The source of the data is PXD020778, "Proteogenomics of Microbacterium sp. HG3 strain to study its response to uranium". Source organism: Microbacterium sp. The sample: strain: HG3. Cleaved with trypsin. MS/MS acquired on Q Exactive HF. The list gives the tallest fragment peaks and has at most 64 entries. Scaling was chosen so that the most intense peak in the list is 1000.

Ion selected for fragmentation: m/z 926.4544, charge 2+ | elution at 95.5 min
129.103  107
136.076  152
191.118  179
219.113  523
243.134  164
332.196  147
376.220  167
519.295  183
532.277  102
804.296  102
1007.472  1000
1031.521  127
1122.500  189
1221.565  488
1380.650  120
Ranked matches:
  AFIEAVVDPFEEETGAK, 90%
Modifications: none
Molecular formula: C84H126N18O29
Calculated monoisotopic mass: 1850.8938 Da
Precursor mass error: +0.2 ppm
Share of listed intensity explained: 82%
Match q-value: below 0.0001
Residues whose order the peaks leave open: A1-F2, E4-A5, P9-E13, T14-K17
Interpreted peaks:
129.103  107 = y1-18
136.076  152 = ?
191.118  179 = a2
219.113  523 = b2
243.134  164 = int(IE)
332.196  147 = b3
376.220  167 = y4
519.295  183 = ?
532.277  102 = b5
804.296  102 = ?
1007.472  1000 = y9
1031.521  127 = ?
1122.500  189 = y10
1221.565  488 = y11
1380.650  120 = ?